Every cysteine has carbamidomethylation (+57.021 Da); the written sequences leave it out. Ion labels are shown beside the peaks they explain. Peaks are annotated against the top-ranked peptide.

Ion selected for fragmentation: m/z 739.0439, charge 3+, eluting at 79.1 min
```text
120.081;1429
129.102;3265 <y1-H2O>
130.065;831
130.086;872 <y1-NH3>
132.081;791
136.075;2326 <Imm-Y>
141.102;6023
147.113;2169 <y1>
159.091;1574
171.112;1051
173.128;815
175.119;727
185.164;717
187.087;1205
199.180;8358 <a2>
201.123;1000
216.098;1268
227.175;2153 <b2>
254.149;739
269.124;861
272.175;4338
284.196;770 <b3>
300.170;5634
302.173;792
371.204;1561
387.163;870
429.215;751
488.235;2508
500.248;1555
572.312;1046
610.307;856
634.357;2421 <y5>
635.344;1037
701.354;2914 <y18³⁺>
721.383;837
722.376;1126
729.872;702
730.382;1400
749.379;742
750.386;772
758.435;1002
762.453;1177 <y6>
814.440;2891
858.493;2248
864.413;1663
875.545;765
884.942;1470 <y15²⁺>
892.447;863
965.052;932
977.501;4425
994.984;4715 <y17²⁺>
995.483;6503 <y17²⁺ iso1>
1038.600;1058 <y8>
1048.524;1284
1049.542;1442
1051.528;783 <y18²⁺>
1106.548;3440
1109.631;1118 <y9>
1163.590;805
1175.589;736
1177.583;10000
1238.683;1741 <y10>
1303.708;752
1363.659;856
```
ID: IIGYDDNSVEAYIKPQYVK
Certainty: high
Mods: none | Monoisotopic mass: 2214.1208 Da | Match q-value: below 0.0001 | Measured neutral mass: 2214.110 Da | Order taken from the database: D5-V9, Y12-I13, P15-V18

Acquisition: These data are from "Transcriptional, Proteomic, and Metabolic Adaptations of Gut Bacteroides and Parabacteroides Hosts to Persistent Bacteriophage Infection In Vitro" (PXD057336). Proteolytic enzyme: trypsin. Fragment spectra were generated by HCD and measured on Orbitrap Exploris 480.